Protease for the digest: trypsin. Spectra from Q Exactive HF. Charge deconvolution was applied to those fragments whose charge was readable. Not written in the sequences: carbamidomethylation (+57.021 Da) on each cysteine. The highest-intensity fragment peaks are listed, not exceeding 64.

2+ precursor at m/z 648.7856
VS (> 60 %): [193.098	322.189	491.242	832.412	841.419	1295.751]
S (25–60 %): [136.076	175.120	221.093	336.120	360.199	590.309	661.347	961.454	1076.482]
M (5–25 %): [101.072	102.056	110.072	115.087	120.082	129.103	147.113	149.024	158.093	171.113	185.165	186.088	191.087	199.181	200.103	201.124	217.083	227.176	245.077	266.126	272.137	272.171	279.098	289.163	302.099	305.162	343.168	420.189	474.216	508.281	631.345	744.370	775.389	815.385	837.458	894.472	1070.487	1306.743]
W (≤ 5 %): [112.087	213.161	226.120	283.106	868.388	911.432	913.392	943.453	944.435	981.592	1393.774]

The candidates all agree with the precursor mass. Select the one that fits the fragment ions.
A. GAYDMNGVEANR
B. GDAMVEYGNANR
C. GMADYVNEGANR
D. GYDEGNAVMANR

The answer is D, GYDEGNAVMANR.

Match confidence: confident
Annotated peaks: 175.120 = y1, 289.163 = y2, 360.199 = y3, 491.242 = y4, 590.309 = y5, 661.347 = y6, 775.389 = y7, 832.412 = y8, 961.454 = y9, 1076.482 = y10, 221.093 = b2, 336.120 = b3, 158.093 = y1-NH3, 272.137 = y2-NH3, 474.216 = y4-NH3, 815.385 = y8-NH3, 943.453 = y9-H2O, 944.435 = y9-NH3, 193.098 = a2, 171.113 = int AV, 186.088 = int NA, 217.083 = int DE-CO, 245.077 = int DE, 279.098 = int YD, 302.099 = int DEG, 102.056 = imm(E), 112.087 = imm(R-NH3), 136.076 = imm(Y)